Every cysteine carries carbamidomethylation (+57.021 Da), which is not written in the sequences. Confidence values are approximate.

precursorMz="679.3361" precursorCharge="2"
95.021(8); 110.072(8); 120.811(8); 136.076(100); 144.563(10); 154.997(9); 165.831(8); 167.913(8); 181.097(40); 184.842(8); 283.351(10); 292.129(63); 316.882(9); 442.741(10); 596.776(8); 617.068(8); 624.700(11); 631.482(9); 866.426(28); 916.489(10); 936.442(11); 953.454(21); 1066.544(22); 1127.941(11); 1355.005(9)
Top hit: YQLSPFNHSHK
Match confidence: fairly high
Other possibilities: none in contention
Modified residues: none | Precursor error: +0.1 ppm | Cleavages seen: 3 of 10 | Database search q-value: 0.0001 | Order taken from the database: Y1-Q2, P5-K11
Marked peaks: y7+ (866.426); y8+ (953.454); y9+ (1066.544); b2+ (292.129); y8-NH3+ (936.442); Imm-H (110.072); Imm-Y (136.076)

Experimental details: Sample organism: Dicentrarchus labrax. Sample conditions: material: liver; time: 85 days of feeding. enzyme=trypsin. Instrument: Q Exactive.